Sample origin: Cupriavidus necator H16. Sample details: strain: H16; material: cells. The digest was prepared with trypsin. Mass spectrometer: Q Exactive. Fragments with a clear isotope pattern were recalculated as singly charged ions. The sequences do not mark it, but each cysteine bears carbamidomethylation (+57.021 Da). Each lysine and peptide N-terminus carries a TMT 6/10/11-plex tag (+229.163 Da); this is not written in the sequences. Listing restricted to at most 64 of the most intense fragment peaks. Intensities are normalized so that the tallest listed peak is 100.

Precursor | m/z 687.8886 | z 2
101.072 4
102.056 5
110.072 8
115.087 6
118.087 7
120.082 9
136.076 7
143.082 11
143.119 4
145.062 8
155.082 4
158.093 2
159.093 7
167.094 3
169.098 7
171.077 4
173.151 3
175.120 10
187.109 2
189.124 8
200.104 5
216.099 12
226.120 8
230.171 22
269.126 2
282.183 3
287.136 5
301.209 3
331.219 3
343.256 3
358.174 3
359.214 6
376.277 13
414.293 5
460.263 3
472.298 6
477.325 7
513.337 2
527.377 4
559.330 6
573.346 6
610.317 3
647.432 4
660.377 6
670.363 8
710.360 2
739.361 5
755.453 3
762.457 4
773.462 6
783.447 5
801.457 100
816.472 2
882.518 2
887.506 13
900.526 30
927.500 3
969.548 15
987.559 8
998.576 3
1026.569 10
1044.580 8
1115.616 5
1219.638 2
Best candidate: ELSEIVSGAAAV
How sure: almost certain
Mods: only the fixed ones
Elemental formula: C57[13C]4H104N13[15N]O21
Error: +1.6 ppm
Explained intensity: 64%
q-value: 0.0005
Protein: ATP synthase gamma chain (atpG, Q0K5M6)
Species: Cupriavidus necator
Precursor neutral mass: 1373.763 Da
Assigned peaks:
* 102.056 = imm E
* 115.087 = int. AA-CO
* 118.087 = y1
* 143.082 = int. AA
* 145.062 = int. SG
* 169.098 = int. VS-H2O
* 187.109 = int. VS
* 189.124 = y2
* 200.104 = int. GAA
* 216.099 = int. SGA
* 230.171 = intact tag
* 287.136 = int. SGAA
* 331.219 = a1
* 359.214 = b1
* 472.298 = b2
* 559.330 = b3
* 670.363 = b4-H2O
* 773.462 = a5
* 783.447 = b5-H2O
* 801.457 = b5
* 882.518 = b6-H2O
* 900.526 = b6
* 969.548 = b7-H2O
* 987.559 = b7
* 1026.569 = b8-H2O
* 1044.580 = b8
* 1115.616 = b9